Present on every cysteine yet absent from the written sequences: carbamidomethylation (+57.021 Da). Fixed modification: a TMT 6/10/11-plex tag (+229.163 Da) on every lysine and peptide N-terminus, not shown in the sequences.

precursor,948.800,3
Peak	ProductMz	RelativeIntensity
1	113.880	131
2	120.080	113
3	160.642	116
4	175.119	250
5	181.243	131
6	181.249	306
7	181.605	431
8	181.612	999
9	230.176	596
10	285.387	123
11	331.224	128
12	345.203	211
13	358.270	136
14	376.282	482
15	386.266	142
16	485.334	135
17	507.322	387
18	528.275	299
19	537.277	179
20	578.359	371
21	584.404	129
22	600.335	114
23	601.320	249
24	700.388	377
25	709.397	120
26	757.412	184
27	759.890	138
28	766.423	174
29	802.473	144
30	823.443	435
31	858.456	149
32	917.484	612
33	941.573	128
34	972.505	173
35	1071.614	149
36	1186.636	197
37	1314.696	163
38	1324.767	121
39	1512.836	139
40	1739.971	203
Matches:
1) N[Deamidated]GQAVGTNTIGSSEACMLGGMAMK, probability 0.98
PTMs: deamidation on N1 | Elemental formula: C110[13C]8H200N30[15N]2O40S4 | Theoretical neutral mass: 2843.3692 Da | Matched intensity: 37% | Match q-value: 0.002 | Precursor neutral mass: 2843.378 Da
Fragment assignments: y1 at 376.28, y2 at 507.32, y3 at 578.36, y4 at 709.40, y5 at 766.42, y6 at 823.44, b1 at 345.20, b4 at 601.32, b5 at 700.39, b6 at 757.41, b7 at 858.46, b8 at 972.51, b10 at 1186.64, y1-H2O at 358.27

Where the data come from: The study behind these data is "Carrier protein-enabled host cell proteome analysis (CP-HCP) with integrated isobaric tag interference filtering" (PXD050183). The sample was sourced from Escherichia coli. DH5-alpha E. coli grown in LB, lysed, trypsin-digested, TMT-labelled and multiplexed with varying carrier proteome and BSA; analysed on Orbitrap Fusion by data-dependent MS2 or SPS-MS3 with real-time search. Sample conditions: strain: DH5-alpha; material: cell lysate digest; medium: LB broth. Proteins were digested with trypsin. Tandem mass spectra were obtained on Orbitrap Fusion by means of HCD fragmentation.